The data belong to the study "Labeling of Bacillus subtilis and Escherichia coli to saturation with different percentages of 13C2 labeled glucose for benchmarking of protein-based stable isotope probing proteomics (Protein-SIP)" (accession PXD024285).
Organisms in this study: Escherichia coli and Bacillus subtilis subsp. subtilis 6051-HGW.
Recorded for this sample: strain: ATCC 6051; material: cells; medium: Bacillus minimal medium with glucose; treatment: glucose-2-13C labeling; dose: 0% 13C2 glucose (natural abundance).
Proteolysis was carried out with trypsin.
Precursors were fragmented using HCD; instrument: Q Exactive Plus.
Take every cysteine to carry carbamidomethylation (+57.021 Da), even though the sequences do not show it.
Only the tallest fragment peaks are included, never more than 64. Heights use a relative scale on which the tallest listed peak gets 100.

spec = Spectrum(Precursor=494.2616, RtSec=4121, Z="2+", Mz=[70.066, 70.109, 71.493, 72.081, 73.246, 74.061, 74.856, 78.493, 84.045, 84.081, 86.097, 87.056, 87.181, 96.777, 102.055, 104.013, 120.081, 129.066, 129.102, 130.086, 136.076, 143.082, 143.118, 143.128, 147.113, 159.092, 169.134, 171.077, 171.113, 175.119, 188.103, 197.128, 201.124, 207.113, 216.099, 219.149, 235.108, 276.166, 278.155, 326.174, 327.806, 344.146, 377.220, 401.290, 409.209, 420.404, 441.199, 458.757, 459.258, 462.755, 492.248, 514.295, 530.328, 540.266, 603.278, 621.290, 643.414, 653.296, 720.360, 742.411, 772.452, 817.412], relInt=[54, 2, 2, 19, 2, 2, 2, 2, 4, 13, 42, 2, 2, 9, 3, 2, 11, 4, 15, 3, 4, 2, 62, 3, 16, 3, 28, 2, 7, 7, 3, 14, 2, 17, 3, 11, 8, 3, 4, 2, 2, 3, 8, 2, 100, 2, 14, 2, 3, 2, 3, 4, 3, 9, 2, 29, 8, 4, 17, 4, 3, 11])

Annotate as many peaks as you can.
147.11	y1 +K
278.16	y2 +M
377.22	y3 +V
492.25	y4 +D
621.29	y5 +E
720.36	y6 +V
817.41	y7 +P
409.21	y7^2
171.11	b2 +GL
129.10	y1-H2O
130.09	y1-NH3
603.28	y5-H2O
143.12	a2
169.13	PV-CO internal
197.13	PV internal
344.15	VED internal
441.20	PVED internal
540.27	PVEDV internal
70.07	immonium P
72.08	immonium V
84.05	immonium E-H2O
84.08	immonium K-NH3
86.10	immonium L/I
102.06	immonium E

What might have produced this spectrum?
GLPVEDVMK (99%)